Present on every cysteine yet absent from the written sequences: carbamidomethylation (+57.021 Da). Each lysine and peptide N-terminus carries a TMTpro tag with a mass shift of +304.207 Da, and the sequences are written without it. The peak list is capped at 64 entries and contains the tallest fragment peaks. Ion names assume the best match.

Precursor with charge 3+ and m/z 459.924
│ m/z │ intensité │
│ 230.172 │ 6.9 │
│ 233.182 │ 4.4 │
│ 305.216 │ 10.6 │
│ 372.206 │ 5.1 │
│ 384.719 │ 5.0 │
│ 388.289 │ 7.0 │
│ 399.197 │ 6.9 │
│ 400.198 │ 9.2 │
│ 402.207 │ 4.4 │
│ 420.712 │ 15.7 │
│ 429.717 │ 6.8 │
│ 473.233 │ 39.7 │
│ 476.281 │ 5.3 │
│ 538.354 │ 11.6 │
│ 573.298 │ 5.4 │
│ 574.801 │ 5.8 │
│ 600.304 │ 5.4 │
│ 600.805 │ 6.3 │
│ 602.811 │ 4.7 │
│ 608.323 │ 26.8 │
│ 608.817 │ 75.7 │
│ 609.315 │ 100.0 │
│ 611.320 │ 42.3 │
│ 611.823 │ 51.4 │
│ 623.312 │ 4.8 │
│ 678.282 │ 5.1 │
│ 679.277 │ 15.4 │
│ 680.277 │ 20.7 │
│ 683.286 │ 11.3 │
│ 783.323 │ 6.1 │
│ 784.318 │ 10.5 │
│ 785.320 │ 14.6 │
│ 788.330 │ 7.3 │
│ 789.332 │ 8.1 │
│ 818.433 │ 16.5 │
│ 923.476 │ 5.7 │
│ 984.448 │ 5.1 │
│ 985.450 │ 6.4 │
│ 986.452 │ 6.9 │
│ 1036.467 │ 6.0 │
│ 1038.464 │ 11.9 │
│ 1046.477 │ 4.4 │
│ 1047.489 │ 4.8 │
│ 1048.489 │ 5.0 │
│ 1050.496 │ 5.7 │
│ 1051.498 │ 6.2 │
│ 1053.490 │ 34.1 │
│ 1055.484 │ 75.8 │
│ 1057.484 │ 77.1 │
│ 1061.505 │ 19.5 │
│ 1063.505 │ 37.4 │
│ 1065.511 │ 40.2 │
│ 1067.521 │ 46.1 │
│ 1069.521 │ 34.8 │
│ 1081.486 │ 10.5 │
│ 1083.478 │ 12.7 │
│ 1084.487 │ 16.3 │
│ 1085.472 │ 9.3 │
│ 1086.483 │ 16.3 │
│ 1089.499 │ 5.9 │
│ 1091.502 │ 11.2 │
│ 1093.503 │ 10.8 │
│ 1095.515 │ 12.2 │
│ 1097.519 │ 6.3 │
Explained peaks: no assignments
Interpretation: no peptide assigned

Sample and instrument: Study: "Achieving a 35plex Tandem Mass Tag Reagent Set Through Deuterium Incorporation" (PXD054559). The biological material was derived from Homo sapiens. Recorded for this sample: material: cells. enzyme=trypsin. Ion dissociation was performed by HCD.